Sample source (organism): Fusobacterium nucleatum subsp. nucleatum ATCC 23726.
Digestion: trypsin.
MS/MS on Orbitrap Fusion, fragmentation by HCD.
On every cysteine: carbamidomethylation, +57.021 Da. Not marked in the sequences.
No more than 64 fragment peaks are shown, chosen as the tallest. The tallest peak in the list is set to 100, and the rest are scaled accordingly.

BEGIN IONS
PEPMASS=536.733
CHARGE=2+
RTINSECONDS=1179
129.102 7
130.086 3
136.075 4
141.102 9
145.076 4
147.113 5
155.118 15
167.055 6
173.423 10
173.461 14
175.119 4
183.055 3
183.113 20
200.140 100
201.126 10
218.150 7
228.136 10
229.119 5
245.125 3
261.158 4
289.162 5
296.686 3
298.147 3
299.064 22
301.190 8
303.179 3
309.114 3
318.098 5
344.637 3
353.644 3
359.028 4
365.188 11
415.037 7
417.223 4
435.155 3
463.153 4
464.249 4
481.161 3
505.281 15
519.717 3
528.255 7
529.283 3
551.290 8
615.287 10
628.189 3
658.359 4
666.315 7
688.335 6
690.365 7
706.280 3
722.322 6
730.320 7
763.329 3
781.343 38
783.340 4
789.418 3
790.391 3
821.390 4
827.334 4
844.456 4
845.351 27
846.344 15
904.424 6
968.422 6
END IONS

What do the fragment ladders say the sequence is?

In neutral form, the 2+ precursor at m/z 536.733 has a mass of 1071.451 Da.

y ions: C-terminus first, starting mass water plus a proton (19.018):
y1 147.113: +128.095 = K
y2 218.150: +71.037 = A
y3 365.188: +147.038 = M(+15.99)
y4 528.255: +163.067 = Y
y5 615.287: +87.032 = S
y6 730.320: +115.033 = D
y7 845.351: +115.031 = D
Step from the final y ion to the whole peptide (MH+): 227.11 = possibly L/I + N, or Q + V

Partial sequence: <227.11>DDSYM(ox)AK.

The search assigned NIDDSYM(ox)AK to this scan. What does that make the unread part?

227.11: NI, 227.127 by calculation
Peptide mass: 1071.454 Da (calculated).

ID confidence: very strong, 99%
Fragment ions:
129.102  y1-18
130.086  y1-17
136.075  immonium Y
147.113  y1
200.140  a2
201.126  y2-17
218.150  y2
228.136  b2
301.190  y3-64
318.098  DDS internal
365.188  y3
481.161  DDSY internal
528.255  y4
551.290  y5-64
615.287  y5
666.315  y6-64
730.320  y6
781.343  y7-64
827.334  y7-18
845.351  y7